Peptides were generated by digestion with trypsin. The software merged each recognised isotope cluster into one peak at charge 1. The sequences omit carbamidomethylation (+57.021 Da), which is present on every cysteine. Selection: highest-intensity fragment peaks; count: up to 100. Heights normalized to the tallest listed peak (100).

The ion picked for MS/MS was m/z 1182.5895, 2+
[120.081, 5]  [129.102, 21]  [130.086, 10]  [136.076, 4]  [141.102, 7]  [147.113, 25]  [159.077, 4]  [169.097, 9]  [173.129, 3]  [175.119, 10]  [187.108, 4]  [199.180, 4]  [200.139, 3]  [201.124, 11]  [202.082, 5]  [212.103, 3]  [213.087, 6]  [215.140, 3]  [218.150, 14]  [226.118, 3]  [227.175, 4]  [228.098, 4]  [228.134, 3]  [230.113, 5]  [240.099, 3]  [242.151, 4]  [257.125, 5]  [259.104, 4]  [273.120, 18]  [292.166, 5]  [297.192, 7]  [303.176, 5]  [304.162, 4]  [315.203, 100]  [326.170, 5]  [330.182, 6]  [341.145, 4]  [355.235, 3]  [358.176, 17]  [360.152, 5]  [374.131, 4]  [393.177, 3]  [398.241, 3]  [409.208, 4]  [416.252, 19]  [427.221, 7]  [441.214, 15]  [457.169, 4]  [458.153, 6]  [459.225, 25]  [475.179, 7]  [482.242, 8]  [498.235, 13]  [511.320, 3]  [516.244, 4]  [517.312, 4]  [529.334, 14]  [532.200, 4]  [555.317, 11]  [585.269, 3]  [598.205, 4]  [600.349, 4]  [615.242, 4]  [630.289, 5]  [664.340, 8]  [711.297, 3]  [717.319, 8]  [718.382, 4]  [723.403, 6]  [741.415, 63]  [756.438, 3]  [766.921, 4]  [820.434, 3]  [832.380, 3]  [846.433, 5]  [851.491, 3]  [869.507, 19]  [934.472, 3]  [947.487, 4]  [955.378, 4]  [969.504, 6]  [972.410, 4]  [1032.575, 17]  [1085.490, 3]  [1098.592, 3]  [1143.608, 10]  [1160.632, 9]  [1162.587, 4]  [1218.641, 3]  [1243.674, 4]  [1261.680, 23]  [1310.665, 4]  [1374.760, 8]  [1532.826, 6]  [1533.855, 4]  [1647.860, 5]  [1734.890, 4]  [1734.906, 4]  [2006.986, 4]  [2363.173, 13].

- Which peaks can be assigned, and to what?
  y1 +K = 147.113, y2 +A = 218.150, y3 +P = 315.203, y4 +T = 416.252, y5 +L = 529.334, y7 +PD = 741.415, y8 +K = 869.507, y9 +Y = 1032.575, y10 +Q = 1160.632, y11 +T = 1261.680, y12 +L = 1374.760, y14 +GT = 1532.826, y14^2 = 766.921, y15 +D = 1647.860, y16 +S = 1734.890, y19 +TGN = 2006.986, b2 +[Gln->pyro-Glu]-QF = 259.104, b3 +V = 358.176, b4 +T = 459.225, b5 +G = 516.244, b6 +N = 630.289, b7 +S = 717.319, y1-H2O = 129.102, y1-NH3 = 130.086, y2-H2O = 200.139, y2-NH3 = 201.124, y3-H2O = 297.192, y4-H2O = 398.241, y5-H2O = 511.320, y7-H2O = 723.403, y8-H2O = 851.491, y10-NH3 = 1143.608, y11-H2O = 1243.674, b4-H2O = 441.214, b5-H2O = 498.235, b10-H2O = 972.410, b11-H2O = 1085.490, a3 = 330.182, internal-PA-CO = 141.102, internal-TG = 159.077, internal-PA = 169.097, internal-NS = 202.082, internal-TQ-H2O = 212.103, internal-PD = 213.087, internal-TL = 215.140, internal-TQ = 230.113, internal-TGN = 273.120, internal-YK = 292.166, internal-PDL = 326.170, internal-TGNS = 360.152, internal-GNSD = 374.131, internal-TQY = 393.177, internal-PDLT = 427.221, immonium F = 120.081, immonium Y = 136.076

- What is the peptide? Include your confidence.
  [Gln->pyro-Glu]-QFVTGNSDGTLTQYKPDLTPAK
Probability: 0.99

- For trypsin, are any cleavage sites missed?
  None were missed.

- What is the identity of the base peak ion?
  At m/z 315.203: y3, corresponding to the last 3 residues (PAK), charge 1+.

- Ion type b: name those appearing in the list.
  b2, b3, b4, b5, b6 and b7.